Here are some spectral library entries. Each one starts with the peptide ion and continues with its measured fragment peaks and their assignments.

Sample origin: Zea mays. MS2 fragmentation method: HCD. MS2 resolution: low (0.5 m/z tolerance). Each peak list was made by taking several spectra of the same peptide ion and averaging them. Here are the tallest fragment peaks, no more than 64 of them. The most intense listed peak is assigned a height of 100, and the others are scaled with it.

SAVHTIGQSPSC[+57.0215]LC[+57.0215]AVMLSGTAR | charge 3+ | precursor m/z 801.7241
(129.16,24)
(133.83,20)
(159.06,12)
(175.19,22) y1
(185.13,23)
(186.11,19)
(199.24,12)
(201.17,19)
(204.09,18)
(229.18,21) y2-NH3
(244.19,15)
(246.15,18) y2
(327.23,15)
(328.21,19)
(331.26,16)
(345.22,14)
(367.19,12)
(395.24,16) b4
(404.32,34) y4
(458.38,12)
(478.36,13) b5-H2O
(491.33,53) y5
(492.33,17) y5 iso1
(496.33,17) b5
(527.37,13)
(559.02,14)
(591.49,22) b6-H2O
(604.47,67) y6
(605.43,16) y6 iso1
(606.41,13)
(609.47,15) b6
(613.35,15) b12^2+
(666.40,15) b7
(669.72,12) y12^2+ or b13^2+
(735.48,100) y7
(736.44,35) y7 iso1
(737.49,13)
(761.70,13)
(770.15,89)
(776.55,15) b15-H2O^2+ or b8-H2O
(785.67,18) b15^2+
(793.23,17)
(794.49,35) b8
(795.61,13) b8 iso1
(834.57,59) y8
(835.56,28) y8 iso1
(836.46,14)
(863.58,24) b9-H2O
(864.59,12) b9-H2O iso1
(881.57,41) b9
(882.59,20) b9 iso1
(905.60,63) y9
(906.63,28) y9 iso1
(932.62,15)
(1038.77,15)
(1047.66,16) b11-H2O or y10-H2O
(1065.61,82) y10 or b11
(1066.64,42)
(1067.62,16)
(1116.69,12)
(1178.71,17) y11
(1212.83,16)
(1225.65,12) b12
(1338.70,17) y12 or b13
ID confidence: 99%

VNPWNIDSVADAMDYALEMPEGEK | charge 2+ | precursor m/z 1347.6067
(129.22,23) y1-H2O
(135.99,16) imm Y
(159.05,15) imm W
(175.07,17)
(185.26,13)
(214.11,23) b2
(227.20,19)
(244.18,14)
(256.13,27)
(258.10,14)
(284.20,43)
(298.26,15)
(301.20,19)
(311.25,13) b3
(312.18,13)
(333.28,21) y3
(355.31,16)
(371.30,15)
(373.30,17)
(385.37,14)
(398.26,59)
(399.16,32)
(401.33,29)
(413.28,21)
(414.22,17)
(441.44,13)
(444.25,13) y4-H2O
(462.30,16) y4
(483.39,15)
(511.44,33)
(512.37,24)
(513.40,13)
(514.24,14)
(541.38,20) y5-H2O
(559.37,100) y5
(560.32,31) y5 iso1
(566.41,17)
(594.39,15) b5-NH3
(595.37,14)
(609.43,13)
(613.44,16)
(625.53,15)
(626.38,32)
(627.34,13)
(690.41,50) y6
(691.53,19) y6 iso1
(713.41,15)
(724.60,20) b6
(819.36,24) y7
(932.66,21) y8
(942.48,14)
(980.53,14)
(981.57,14)
(1003.71,19) y9
(1004.68,15) y9 iso1
(1060.84,13)
(1130.55,14)
(1166.72,22) y10
(1167.65,14) y10 iso1
(1216.72,14)
(1232.78,15)
(1483.77,19) y13
(1669.89,29) y15
(1670.89,17) y15 iso1
ID confidence: 99%

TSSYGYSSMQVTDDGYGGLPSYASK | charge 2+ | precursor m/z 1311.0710
(135.99,14) imm Y
(147.29,5) y1
(234.05,9) y2
(305.40,8) y3
(308.24,6)
(322.26,5)
(377.15,6)
(419.30,9)
(468.35,8) y4
(478.32,5) b5-H2O
(486.31,6)
(496.30,7) b5
(506.24,6)
(508.47,5)
(524.33,7)
(528.37,5)
(555.42,8) y5
(556.40,6)
(562.37,6)
(605.39,5)
(618.51,7)
(626.32,5)
(634.41,9) y6-H2O
(641.40,5) b6-H2O
(652.41,100) y6
(653.47,17) y6 iso1
(654.32,5)
(659.36,6) b6
(661.45,6)
(710.35,8)
(760.57,5)
(761.49,13)
(765.60,7)
(779.38,6)
(818.44,7)
(822.36,6)
(858.99,5)
(876.57,6)
(879.54,24) y9
(880.51,6) y9 iso1
(928.54,8)
(981.54,6)
(1042.67,5) y10
(1074.42,5) b10-H2O
(1099.64,19) y11
(1137.78,5)
(1152.97,6)
(1201.48,5)
(1214.73,11) y12
(1215.81,5) y12 iso1
(1269.86,6)
(1305.67,5)
(1329.65,8) y13
(1330.80,5) y13 iso1
(1365.74,5)
(1420.78,13)
(1421.69,12)
(1422.76,10)
(1430.73,28) y14
(1431.82,15) y14 iso1
(1529.82,13) y15
(1530.80,5) y15 iso1
(1640.86,7) y16-NH3
(1962.84,6) y19
ID confidence: 99%